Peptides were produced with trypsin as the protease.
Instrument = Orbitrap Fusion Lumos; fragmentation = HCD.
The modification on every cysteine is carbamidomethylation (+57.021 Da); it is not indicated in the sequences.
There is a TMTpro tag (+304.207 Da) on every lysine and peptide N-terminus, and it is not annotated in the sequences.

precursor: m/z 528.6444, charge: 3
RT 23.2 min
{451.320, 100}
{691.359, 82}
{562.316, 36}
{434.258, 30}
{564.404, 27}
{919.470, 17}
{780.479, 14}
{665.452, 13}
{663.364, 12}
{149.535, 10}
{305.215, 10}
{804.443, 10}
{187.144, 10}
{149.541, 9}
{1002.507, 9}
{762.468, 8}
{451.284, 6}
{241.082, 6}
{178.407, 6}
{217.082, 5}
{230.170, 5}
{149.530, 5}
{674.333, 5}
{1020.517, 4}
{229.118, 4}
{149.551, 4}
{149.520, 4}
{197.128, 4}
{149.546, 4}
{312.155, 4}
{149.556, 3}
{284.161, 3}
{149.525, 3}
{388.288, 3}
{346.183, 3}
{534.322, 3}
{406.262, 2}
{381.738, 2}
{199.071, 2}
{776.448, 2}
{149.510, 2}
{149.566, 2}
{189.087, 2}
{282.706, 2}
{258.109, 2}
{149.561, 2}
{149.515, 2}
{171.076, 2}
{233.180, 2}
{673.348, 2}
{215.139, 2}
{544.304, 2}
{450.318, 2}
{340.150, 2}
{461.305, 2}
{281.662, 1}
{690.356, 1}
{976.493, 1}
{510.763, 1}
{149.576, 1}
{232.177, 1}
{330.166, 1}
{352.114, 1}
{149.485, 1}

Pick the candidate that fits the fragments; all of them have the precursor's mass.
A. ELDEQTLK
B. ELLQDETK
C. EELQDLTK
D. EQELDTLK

D - EQELDTLK. Number of matched b and y ions: 7 for A, 2 for B, 6 for C and 11 for D.

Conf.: 99%
Fragment matches:
y_1: 451.320
y_2: 564.404
y_2²⁺: 282.706
y_3: 665.452
y_4: 780.479
b_1: 434.258
b_2: 562.316
b_3: 691.359
b_4: 804.443
b_5: 919.470
b_6: 1020.517
y_4-H2O: 762.468
y_4-H2O²⁺: 381.738
b_2-H2O: 544.304
b_3-H2O: 673.348
b_3-NH3: 674.333
b_6-H2O: 1002.507
a_1: 406.262
a_2: 534.322
a_3: 663.364
a_4: 776.448
int. TL-CO: 187.144
int. DT-CO: 189.087
int. TL-H2O: 197.128
int. DT-H2O: 199.071
int. TL: 215.139
int. DT: 217.082
int. LD: 229.118
int. QE: 258.109
int. LDT-H2O: 312.155
int. LDT: 330.166
whole tag: 305.215